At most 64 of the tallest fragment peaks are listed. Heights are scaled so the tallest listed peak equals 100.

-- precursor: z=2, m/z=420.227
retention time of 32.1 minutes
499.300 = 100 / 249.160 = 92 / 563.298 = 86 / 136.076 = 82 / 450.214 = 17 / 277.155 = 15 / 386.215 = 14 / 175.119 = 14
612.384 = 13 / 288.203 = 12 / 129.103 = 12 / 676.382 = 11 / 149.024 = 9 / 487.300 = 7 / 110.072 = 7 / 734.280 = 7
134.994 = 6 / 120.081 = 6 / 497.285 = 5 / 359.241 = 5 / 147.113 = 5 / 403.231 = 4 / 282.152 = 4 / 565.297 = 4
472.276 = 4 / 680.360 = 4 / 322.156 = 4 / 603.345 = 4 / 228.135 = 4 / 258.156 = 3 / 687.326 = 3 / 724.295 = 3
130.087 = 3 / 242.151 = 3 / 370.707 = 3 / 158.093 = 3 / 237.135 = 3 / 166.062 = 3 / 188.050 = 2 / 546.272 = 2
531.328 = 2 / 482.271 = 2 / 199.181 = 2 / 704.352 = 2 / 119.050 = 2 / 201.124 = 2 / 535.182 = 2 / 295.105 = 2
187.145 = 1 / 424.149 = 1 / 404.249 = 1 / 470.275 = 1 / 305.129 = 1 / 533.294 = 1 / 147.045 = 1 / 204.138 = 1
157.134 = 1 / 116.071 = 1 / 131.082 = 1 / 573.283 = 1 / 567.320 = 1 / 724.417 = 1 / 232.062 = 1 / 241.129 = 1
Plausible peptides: {"YILQM[Oxidation]R": "near certain"}
Formula: C37H62N10O10S
Calculated mass: 838.4371 Da
Intensity explained: 75%
Bonds covered: 5 of 5
Interpreted peaks: 499.30 y(4)-CH4SO, 249.16 a(2), 563.30 y(4), 136.08 imm Y, 450.21 y(3), 277.16 b(2), 386.22 y(3)-CH4SO, 175.12 y(1), 612.38 y(5)-CH4SO, 676.38 y(5), 282.15 y(4)^2, 322.16 y(2), 258.16 y(2)-CH4SO, 242.15 int(LQ), 158.09 y(1)-NH3, 546.27 y(4)-NH3, 305.13 y(2)-NH3

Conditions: Source organism: Homo sapiens. Proteins were digested with trypsin. Ions fragmented via HCD.